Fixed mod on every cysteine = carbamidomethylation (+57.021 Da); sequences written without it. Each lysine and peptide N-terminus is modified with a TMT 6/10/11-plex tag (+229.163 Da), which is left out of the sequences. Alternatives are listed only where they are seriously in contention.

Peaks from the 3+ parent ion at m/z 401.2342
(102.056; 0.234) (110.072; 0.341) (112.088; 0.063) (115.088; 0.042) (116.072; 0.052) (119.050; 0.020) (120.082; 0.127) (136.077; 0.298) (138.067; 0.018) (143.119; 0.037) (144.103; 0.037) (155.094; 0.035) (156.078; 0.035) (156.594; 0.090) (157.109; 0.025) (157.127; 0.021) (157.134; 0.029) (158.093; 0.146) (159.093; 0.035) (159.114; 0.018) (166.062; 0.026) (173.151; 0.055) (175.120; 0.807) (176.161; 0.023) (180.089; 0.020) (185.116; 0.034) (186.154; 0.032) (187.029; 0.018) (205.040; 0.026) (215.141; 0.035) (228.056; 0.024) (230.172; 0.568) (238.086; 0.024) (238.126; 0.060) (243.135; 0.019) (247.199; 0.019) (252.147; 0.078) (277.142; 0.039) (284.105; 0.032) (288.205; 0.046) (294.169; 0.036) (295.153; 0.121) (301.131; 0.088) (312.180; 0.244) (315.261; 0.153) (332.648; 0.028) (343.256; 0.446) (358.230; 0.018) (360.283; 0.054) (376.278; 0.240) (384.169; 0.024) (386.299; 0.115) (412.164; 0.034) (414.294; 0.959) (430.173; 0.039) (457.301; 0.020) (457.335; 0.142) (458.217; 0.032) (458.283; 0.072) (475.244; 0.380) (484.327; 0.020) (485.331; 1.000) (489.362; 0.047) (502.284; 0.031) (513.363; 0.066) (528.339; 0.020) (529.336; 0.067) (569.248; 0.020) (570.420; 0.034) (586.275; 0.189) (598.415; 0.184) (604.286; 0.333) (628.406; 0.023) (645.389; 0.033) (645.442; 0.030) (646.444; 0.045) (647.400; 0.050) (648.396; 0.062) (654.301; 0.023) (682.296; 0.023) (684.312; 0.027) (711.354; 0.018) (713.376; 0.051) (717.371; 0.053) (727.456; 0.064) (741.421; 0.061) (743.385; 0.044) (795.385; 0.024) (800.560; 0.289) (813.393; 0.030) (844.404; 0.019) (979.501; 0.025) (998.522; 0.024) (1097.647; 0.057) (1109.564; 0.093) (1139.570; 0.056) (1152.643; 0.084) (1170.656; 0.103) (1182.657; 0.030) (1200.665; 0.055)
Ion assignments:
485.33: b3
414.29: b2
175.12: y1
230.17: intact tag
343.26: b1
475.24: y3
110.07: immonium H
604.29: y4
136.08: immonium Y
312.18: y2
102.06: immonium E
586.28: y4-H2O
598.42: b4
315.26: a1
158.09: y1-NH3
457.34: a3
295.15: y2-NH3
386.30: a2
156.59: y2²⁺
301.13: int(YH)
727.46: b5
112.09: immonium R-NH3
238.13: y3²⁺
717.37: y5
430.17: int(EYH)
294.17: y2-H2O
215.14: int(LE-CO)
412.16: int(EYH-H2O)
570.42: a4
458.22: y3-NH3
157.11: y1-H2O
243.14: int(LE)
Proposed peptide: LAALEYHR, probability 99%
Modifications: only the fixed ones; Elemental formula: C52[13C]4H89N14[15N]O14; Error: -0.9 ppm; Cleavages seen: 7 of 7; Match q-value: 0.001; Neutral mass: 1200.681 Da; Stretches of unproven order: none

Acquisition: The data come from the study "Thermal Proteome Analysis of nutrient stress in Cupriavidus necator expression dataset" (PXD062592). Sample: Cupriavidus necator H16. Recorded for this sample: strain: H16; material: cells. The enzyme used for digestion was trypsin. Acquisition instrument: Q Exactive. Processing: isotope clusters collapsed and converted to charge 1; other peaks left as measured.